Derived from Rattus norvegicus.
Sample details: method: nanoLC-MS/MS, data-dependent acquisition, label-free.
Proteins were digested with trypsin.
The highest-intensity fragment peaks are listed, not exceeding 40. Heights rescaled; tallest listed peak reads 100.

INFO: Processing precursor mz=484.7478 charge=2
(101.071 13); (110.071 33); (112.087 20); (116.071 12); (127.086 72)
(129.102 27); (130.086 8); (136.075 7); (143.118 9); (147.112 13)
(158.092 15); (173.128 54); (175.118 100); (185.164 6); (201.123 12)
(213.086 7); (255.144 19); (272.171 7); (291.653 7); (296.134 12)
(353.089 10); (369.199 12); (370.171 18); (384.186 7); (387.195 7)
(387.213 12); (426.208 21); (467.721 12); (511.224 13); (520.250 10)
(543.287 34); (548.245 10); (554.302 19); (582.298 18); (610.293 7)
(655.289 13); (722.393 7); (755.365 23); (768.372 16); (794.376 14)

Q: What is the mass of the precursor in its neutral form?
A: 967.481 Da. Working: subtract the proton mass 1.00728 from the m/z, then multiply by 2.

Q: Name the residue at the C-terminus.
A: It is arginine (R).

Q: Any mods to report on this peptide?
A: Yes. Modification(s): carbamidomethylation on the N-terminus.

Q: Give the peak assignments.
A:
- 112.09: immonium R-NH3
- 158.09: y1-NH3+
- 175.12: y1+
- 291.65: b5++
- 370.17: y3-NH3+
- 387.20: y3+
- 426.21: b3+
- 543.29: y5+
- 554.30: a5+
- 582.30: b5+
- 755.37: y7+
- 794.38: b7+

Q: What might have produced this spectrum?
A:
1) [Carbamidomethyl]-RPDGVPDR: 0.85
2) something unlisted: 0.15